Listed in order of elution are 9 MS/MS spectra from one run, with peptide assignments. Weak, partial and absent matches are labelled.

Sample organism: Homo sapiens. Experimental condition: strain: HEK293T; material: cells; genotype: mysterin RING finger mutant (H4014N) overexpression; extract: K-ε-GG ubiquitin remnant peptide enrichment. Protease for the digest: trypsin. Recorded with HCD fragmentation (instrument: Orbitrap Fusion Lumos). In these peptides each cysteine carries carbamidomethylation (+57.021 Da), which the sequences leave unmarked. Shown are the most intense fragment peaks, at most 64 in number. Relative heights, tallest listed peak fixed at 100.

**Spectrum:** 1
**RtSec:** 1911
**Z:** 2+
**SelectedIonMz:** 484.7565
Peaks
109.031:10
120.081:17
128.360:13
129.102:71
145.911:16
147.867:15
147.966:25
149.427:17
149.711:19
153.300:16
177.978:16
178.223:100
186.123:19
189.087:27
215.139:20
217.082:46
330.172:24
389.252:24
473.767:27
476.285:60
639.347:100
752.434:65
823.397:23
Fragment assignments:
m/z 389.252: y2 +K[+114.0429]K
m/z 476.285: y3 +S
m/z 639.347: y4 +Y
m/z 752.434: y5 +I
m/z 217.082: b2 +TD
m/z 330.172: b3 +I
m/z 129.102: y1-H2O
m/z 189.087: a2
Putative peptide: TDIYSK[+114.0429]K (95%)
Monoisotopic mass: 967.4975 Da; Explained intensity: 54%; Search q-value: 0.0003; Protein's organism: Homo sapiens; Measured neutral mass: 967.498 Da

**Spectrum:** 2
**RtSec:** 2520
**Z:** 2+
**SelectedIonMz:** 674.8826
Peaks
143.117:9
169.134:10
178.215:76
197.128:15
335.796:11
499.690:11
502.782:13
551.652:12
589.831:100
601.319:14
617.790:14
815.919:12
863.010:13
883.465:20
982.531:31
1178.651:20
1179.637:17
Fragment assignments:
m/z 883.465: y6
m/z 982.531: y7 +V
m/z 1178.651: y9 +PV
m/z 589.831: y9^2+
m/z 143.117: a2
m/z 169.134: int PV-CO
m/z 197.128: int PV
Putative peptide: GIPVVEHK[+114.0429]VEK (60%) or GIPVVEHKVEK[+114.0429] (30%)
The doubt is over which residue is modified.
Measured neutral mass: 1347.751 Da

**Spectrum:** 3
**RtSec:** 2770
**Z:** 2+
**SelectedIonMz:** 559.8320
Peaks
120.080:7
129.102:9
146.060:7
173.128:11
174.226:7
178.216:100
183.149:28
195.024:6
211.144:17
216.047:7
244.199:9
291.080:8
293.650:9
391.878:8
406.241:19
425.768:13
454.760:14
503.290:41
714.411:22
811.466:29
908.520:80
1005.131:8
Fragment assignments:
m/z 714.411: y5
m/z 811.466: y6 +P
m/z 406.241: y6^2+
m/z 908.520: y7 +P
m/z 454.760: y7^2+
m/z 503.290: y8^2+ +P
m/z 211.144: b2 +LP
m/z 129.102: y1-H2O
m/z 183.149: a2
Putative peptide: LPPPPDIK[+114.0429]K (95%)
Monoisotopic mass: 1117.6495 Da; Explained intensity: 56%; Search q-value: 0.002; Protein's organism: Homo sapiens; Measured neutral mass: 1117.649 Da

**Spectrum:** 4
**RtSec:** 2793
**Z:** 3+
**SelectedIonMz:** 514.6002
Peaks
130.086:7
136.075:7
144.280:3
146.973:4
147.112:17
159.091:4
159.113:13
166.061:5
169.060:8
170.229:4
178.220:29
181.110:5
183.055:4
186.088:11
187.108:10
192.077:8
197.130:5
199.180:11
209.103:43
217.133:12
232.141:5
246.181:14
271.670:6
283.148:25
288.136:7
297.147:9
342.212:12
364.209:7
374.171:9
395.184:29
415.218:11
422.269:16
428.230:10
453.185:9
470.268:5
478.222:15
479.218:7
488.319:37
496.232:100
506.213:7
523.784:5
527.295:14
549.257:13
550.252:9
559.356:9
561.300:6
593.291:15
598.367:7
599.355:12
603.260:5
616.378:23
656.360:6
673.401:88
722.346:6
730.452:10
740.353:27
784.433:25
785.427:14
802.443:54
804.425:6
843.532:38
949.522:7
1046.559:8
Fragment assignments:
m/z 147.112: y1 +K
m/z 246.181: y2 +V
m/z 488.319: y3 +K[+114.0429]
m/z 616.378: y4 +Q
m/z 673.401: y5 +G
m/z 802.443: y6 +E
m/z 949.522: y7 +F
m/z 1046.559: y8 +P
m/z 523.784: y8^2+
m/z 209.103: b2 +AH
m/z 395.184: b3 +W
m/z 496.232: b4 +T
m/z 593.291: b5 +P
m/z 297.147: b5^2+
m/z 740.353: b6 +F
m/z 130.086: y1-NH3
m/z 598.367: y4-H2O
m/z 599.355: y4-NH3
m/z 784.433: y6-H2O
m/z 785.427: y6-NH3
m/z 478.222: b4-H2O
m/z 288.136: b5-H2O^2+
m/z 722.346: b6-H2O
m/z 181.110: a2
m/z 186.088: int GQ
m/z 342.212: int K[+114.0429]V
m/z 374.171: int PFE
m/z 527.295: int GQK[+114.0429]V
m/z 159.091: immonium W
Putative peptide: AHWTPFEGQK[+114.0429]VK (99%)
Monoisotopic mass: 1540.7787 Da; Explained intensity: 65%; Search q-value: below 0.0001; Protein's organism: Homo sapiens; Measured neutral mass: 1540.779 Da

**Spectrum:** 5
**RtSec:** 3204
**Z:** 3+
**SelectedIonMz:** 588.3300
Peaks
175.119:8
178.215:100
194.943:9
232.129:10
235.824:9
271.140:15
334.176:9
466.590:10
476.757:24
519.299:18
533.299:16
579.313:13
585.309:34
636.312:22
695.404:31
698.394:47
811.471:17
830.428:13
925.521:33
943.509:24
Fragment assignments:
m/z 175.119: y1 +R
m/z 585.309: y5
m/z 698.394: y6 +L
m/z 811.471: y7 +L
m/z 925.521: y8 +N
m/z 695.404: y12^2+
m/z 476.757: b7^2+
m/z 533.299: b8^2+ +L
Putative peptide: MK[+114.0429]LLTHNLLSSHVR (90%)
Monoisotopic mass: 1761.9672 Da; Explained intensity: 46%; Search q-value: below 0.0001; Protein's organism: Homo sapiens; Measured neutral mass: 1761.968 Da

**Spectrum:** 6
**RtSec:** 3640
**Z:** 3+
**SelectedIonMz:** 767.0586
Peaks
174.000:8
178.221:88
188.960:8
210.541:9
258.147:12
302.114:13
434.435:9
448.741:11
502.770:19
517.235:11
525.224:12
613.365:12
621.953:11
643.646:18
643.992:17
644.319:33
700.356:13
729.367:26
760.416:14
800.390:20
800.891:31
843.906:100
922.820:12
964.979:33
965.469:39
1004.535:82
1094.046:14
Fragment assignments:
m/z 760.416: y7
m/z 1004.535: y9 +PF
m/z 502.770: y9^2+
m/z 800.390: y15^2+
m/z 843.906: y16^2+ +S
m/z 964.979: y17^2+ +K[+114.0429]
m/z 700.356: y19^3+ +GL
m/z 729.367: y20^3+ +S
m/z 258.147: b3 +ISG
m/z 613.365: b5 +LK[+114.0429]
m/z 800.891: y15^2+ M+1
Putative peptide: ISGLK[+114.0429]SGEGSQHPFGAMNIVR (90%)
Monoisotopic mass: 2298.1539 Da; Explained intensity: 54%; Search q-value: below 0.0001; Protein's organism: Homo sapiens; Measured neutral mass: 2298.154 Da

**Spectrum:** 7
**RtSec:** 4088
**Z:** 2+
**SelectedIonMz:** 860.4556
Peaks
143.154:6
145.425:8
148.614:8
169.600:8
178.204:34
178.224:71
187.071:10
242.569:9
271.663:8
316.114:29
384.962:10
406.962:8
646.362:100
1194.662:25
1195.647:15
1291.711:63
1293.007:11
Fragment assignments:
m/z 1194.662: y9
m/z 1291.711: y10 +P
m/z 646.362: y10^2+
m/z 187.071: b2 +[+42.0106]-SG
m/z 316.114: b3 +E
Putative peptide: [+42.0106]-SGELPPNINIK[+114.0429]EPR (90%)
Monoisotopic mass: 1718.8951 Da; Explained intensity: 54%; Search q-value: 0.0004; Protein's organism: Homo sapiens; Measured neutral mass: 1718.897 Da

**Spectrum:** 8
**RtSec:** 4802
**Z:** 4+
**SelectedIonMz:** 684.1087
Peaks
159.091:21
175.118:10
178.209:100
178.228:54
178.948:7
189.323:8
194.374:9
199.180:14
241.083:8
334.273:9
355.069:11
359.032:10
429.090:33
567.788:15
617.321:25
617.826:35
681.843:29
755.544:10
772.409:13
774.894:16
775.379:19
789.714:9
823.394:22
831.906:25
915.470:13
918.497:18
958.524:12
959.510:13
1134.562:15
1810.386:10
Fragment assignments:
m/z 175.118: y1 +R
m/z 918.497: y7
m/z 1134.562: y9 +TD
m/z 567.788: y9^2+
m/z 617.321: y10^2+ +V
m/z 681.843: y11^2+ +E
m/z 774.894: y12^2+ +W
m/z 831.906: y13^2+ +N
m/z 958.524: b7
m/z 823.394: y13-NH3^2+
m/z 199.180: a2
m/z 159.091: immonium W
m/z 617.826: y10^2+ M+1
Putative peptide: LLK[+114.0429]QVDFLNWEVTDHNLHELR (90%)
Monoisotopic mass: 2732.4034 Da; Explained intensity: 43%; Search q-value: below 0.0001; Protein's organism: Homo sapiens; Measured neutral mass: 2732.406 Da

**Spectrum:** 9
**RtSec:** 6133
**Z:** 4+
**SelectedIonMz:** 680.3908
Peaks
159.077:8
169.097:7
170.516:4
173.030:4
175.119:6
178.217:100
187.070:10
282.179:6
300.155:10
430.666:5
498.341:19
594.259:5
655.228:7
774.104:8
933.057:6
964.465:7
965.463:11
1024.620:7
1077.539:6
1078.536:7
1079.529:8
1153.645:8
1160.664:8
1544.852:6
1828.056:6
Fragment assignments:
m/z 175.119: y1 +R
m/z 498.341: y4 +PIL
m/z 1024.620: y9
m/z 1153.645: y10 +E
m/z 933.057: y15^2+
m/z 1160.664: y20^2+
m/z 774.104: y20^3+
m/z 187.070: b2 +GE
m/z 300.155: b3 +L
m/z 159.077: a2
Putative peptide: GELVGGLDIVKELK[+114.0429]ENGELLPILR (45%) or GELVGGLDIVK[+114.0429]ELKENGELLPILR (45%)
The doubt is over which residue is modified.
Protein's organism: Homo sapiens; Measured neutral mass: 2717.534 Da